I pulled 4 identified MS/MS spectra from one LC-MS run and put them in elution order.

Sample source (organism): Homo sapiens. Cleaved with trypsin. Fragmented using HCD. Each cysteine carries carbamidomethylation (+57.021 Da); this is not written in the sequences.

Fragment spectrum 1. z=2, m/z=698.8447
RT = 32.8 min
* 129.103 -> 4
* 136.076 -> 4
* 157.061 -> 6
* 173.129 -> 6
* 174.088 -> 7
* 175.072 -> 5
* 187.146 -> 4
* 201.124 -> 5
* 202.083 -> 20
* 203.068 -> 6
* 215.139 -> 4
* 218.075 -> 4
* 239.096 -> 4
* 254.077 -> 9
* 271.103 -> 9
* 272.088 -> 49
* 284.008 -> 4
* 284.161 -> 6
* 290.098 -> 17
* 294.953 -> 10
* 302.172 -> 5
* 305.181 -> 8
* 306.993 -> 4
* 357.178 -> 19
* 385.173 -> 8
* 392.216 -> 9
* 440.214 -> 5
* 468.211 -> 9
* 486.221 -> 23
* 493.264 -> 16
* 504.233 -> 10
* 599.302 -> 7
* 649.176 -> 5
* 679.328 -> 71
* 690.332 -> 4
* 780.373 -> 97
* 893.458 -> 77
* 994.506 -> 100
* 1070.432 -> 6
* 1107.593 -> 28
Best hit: N[Deamidated]SSLTLTGETSSAK, almost certain, 99%
Calculated mass: 1395.6729 Da
Matched intensity: 81%
Annotation: y10 = 994.506, y8 = 780.373, y9 = 893.458, y7 = 679.328, b3-18 = 272.088, y11 = 1107.593, b5-18 = 486.221, b3 = 290.098, y5 = 493.264, b5 = 504.233, y4 = 392.216, y3 = 305.181, b4-18 = 385.173, b6-18 = 599.302, int(SLT-18) = 284.161, b2 = 203.068, int(SLT) = 302.172, y2-17 = 201.124, a2 = 175.072, precursor-17^2 = 690.332, int(LT) = 215.139, int(LT-28) = 187.146, y1-18 = 129.103

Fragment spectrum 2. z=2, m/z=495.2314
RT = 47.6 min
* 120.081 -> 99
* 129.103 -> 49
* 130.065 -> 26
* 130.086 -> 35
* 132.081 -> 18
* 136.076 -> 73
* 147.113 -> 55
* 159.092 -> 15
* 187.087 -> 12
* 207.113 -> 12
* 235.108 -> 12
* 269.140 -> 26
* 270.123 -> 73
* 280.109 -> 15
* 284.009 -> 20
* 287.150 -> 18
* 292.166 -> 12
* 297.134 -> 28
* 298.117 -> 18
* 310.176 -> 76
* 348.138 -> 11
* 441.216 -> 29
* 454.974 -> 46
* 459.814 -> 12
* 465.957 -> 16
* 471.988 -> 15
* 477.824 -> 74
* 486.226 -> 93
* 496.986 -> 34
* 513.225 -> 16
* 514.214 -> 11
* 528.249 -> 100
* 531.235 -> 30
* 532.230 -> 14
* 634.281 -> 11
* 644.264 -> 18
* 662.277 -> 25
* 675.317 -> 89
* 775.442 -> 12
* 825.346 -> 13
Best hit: QWFSMYK, almost certain, 99%
Calculated mass: 988.4477 Da
Matched intensity: 65%
Annotation: y4 = 528.249, immonium F = 120.081, precursor-18^2 = 486.226, y5 = 675.317, y2 = 310.176, immonium Y = 136.076, y1 = 147.113, y1-18 = 129.103, y1-17 = 130.086, b4-18 = 531.235, y3 = 441.216, b2-18 = 297.134, b5-18 = 662.277, a2 = 287.150, b2-17 = 298.117, immonium W = 159.092, b6-18 = 825.346, int(FS) = 235.108, y2-18 = 292.166, int(FS-28) = 207.113

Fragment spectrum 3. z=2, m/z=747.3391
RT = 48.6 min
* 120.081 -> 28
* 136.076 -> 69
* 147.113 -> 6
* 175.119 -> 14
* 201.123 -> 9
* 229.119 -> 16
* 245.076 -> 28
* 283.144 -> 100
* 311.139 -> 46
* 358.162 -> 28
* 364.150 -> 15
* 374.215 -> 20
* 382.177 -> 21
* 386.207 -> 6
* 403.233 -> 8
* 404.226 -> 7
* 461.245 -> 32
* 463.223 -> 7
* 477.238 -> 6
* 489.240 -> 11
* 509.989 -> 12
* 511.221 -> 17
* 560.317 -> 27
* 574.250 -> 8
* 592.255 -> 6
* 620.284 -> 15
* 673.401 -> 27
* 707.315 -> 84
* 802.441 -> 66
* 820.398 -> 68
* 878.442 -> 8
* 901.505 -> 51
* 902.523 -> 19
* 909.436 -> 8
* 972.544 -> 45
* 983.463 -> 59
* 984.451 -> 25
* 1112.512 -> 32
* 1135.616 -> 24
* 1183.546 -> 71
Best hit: YFAEYLSMDAQR, almost certain, 99%
Calculated mass: 1492.6657 Da
Matched intensity: 60%
Annotation: a2 = 283.144, y6 = 707.315, y10 = 1183.546, immonium Y = 136.076, y7 = 820.398, y8 = 983.463, b2 = 311.139, y9 = 1112.512, immonium F = 120.081, b3 = 382.177, y3 = 374.215, b4 = 511.221, y5 = 620.284, int(AEY) = 364.150, y1 = 175.119, y4 = 489.240, int(LS) = 201.123, int(AEYL) = 477.238

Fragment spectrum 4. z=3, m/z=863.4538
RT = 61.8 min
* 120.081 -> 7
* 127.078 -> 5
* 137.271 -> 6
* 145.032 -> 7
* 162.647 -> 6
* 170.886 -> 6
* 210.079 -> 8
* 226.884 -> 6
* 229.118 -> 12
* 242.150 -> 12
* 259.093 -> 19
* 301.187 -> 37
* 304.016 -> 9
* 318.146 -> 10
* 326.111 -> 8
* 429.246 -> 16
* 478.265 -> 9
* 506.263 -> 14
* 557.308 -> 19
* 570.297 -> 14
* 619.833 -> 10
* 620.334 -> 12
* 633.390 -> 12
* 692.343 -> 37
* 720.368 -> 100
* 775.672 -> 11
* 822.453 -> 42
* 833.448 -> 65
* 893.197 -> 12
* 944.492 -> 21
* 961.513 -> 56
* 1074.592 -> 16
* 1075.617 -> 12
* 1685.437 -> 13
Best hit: QPSPLWLSFTVEELQIYQQGPK, highly likely, 90%
Calculated mass: 2587.3322 Da
Matched intensity: 73%
Annotation: y6 = 720.368, y7 = 833.448, y8 = 961.513, b7 = 822.453, b6-17 = 692.343, y3 = 301.187, y8-17 = 944.492, int(EE) = 259.093, y5 = 557.308, y4 = 429.246, y9 = 1074.592, b5-17 = 506.263, int(VE) = 229.118, int(LQ) = 242.150, immonium F = 120.081